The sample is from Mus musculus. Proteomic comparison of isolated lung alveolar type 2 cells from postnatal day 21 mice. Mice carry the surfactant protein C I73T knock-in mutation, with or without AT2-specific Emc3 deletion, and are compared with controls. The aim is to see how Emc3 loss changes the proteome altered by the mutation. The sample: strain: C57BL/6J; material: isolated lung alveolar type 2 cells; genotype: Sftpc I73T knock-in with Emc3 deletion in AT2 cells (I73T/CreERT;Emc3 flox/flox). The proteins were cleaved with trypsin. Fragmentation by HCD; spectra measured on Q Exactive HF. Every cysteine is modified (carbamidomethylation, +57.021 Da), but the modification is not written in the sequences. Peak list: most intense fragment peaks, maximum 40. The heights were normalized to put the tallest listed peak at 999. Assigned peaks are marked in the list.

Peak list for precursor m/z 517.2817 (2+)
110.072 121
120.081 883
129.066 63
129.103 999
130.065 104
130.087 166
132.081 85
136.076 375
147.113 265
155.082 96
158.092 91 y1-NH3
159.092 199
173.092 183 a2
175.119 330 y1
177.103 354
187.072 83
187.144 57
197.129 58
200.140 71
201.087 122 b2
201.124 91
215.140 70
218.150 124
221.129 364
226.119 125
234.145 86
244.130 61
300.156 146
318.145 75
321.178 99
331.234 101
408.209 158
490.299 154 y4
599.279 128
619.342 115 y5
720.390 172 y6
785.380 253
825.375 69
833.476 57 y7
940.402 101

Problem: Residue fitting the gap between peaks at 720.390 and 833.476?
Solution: Subtraction gives 113.086, which matches the residue mass of leucine or isoleucine (L/I) (113.084).

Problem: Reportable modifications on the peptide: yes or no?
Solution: Modifications to report: none.

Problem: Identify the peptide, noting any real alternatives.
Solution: {"EALTETTLR": "99%"}
Looks chimeric with: GFYDKDSSGWSSSK/3 at m/z 517.56, with y1 147.113, y2 234.145, y3 321.178, y4 408.209, y8 825.375, y9 940.402